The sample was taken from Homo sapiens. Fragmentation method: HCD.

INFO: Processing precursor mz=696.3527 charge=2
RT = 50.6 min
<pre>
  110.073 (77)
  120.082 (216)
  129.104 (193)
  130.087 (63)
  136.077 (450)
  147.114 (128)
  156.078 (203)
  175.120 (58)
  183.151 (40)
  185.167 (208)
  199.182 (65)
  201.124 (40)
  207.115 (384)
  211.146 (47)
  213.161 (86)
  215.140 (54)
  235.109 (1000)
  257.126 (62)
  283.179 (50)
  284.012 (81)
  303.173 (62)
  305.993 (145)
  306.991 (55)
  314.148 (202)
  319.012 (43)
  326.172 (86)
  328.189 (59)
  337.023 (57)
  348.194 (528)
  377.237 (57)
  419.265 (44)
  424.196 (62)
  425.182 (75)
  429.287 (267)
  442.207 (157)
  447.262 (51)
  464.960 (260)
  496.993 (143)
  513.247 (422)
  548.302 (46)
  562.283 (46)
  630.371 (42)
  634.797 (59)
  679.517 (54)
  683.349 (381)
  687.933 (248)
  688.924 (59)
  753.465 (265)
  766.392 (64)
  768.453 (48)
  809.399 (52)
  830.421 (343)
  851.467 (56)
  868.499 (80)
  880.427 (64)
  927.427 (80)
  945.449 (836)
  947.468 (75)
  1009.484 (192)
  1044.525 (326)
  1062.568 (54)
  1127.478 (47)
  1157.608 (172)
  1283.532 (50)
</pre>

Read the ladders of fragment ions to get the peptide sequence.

The neutral mass calculated from the precursor m/z 696.3527 and charge 2+ is 1390.691 Da.

y-ion ladder, read starting at the C-terminus, from H2O plus a proton (19.018):
y1 156.078: +137.060 = H
y2 257.126: +101.048 = T
y3 314.148: +57.022 = G
y4 442.207: +128.059 = Q
y5 513.247: +71.040 = A
y7 683.349: +170.102 = a gap (could be A + V, or G + L/I, in either order)
y8 830.421: +147.072 = F
y9 945.449: +115.028 = D
y10 1044.525: +99.076 = V
y11 1157.608: +113.083 = L/I
MH+ exceeds the last y ion by 234.09, corresponding to a gap (could be A + Y, or F + S, in either order)

b-ion ladder, read starting at the N-terminus, from a single proton (1.007):
b2 235.109: +234.102 = a gap (could be A + Y, or F + S, or H + P, in either order)
b3 348.194: +113.085 = L/I
b4 447.262: +99.068 = V
b? 766.392: +319.130 = a stretch that the mass alone does not identify

Between the cleavages of b 766.392 and y 683.349, by the precursor mass: 57.04 = G
Between the cleavages of b 766.392 and y 513.247, by the precursor mass: 113.07 = L/I

These steps get as far as [gap 234.102]LVDFGLAQGTH, leaving the gaps open. L stands for leucine or isoleucine, which have the same mass.

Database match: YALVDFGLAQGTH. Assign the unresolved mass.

Gap 234.102 -> YA (234.100)
The peptide's calculated mass is 1390.688 Da.

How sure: confident
What each peak is: imm H at 110.073, imm F at 120.082, imm Y at 136.077, y1+ at 156.078, internal-LV-CO at 185.167, a2+ at 207.115, internal-LV at 213.161, b2+ at 235.109, y2+ at 257.126, y3+ at 314.148, internal-LVD at 328.189, b3+ at 348.194, a4+ at 419.265, y4-H2O+ at 424.196, y4-NH3+ at 425.182, y4+ at 442.207, b4+ at 447.262, y5+ at 513.247, y7+ at 683.349, b7+ at 766.392, y8+ at 830.421, y9-H2O+ at 927.427, y9+ at 945.449, y10+ at 1044.525, y11+ at 1157.608